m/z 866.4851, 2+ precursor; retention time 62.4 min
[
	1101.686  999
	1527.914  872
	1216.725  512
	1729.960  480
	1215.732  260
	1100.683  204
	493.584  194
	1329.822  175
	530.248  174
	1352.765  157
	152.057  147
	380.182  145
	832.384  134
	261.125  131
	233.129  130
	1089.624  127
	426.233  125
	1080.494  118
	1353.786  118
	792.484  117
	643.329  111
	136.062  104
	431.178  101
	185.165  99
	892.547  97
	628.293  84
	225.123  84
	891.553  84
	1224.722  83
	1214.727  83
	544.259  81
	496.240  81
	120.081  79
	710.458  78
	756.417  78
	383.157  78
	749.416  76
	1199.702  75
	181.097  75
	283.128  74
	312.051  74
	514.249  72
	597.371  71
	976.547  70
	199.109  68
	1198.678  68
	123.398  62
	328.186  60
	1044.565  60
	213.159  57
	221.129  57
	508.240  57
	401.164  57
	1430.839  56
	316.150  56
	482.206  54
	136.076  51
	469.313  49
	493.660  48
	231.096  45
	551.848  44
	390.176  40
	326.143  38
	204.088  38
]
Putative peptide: VLDSDIIVQKIQPYT
Estimated confidence: confident, 99%
Modifications: none; Chemical formula: C79H130N18O25; Calculated mass: 1730.9455 Da; Matched intensity: 17%; Bonds covered: 9 of 14; Organism: Homo sapiens
Assignments:
283.128 y2
380.182 y3
508.240 y4
749.416 y6
976.547 y8
1089.624 y9
213.159 b2
328.186 b3
530.248 b5
643.329 b6
756.417 b7
1224.722 b11
1352.765 b12
185.165 a2
136.076 Y immonium

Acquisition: The sample was sourced from Homo sapiens. Experimental condition: strain: C1R.B*35:01; material: B-lymphoblastoid cells; genotype: transfected with HLA-B*35:01; treatment: uninfected; extract: HLA class I peptides immunopurified with W6/32 antibody; fraction: pool 6. Enzyme: none (no digestion step). Acquisition instrument: Q Exactive.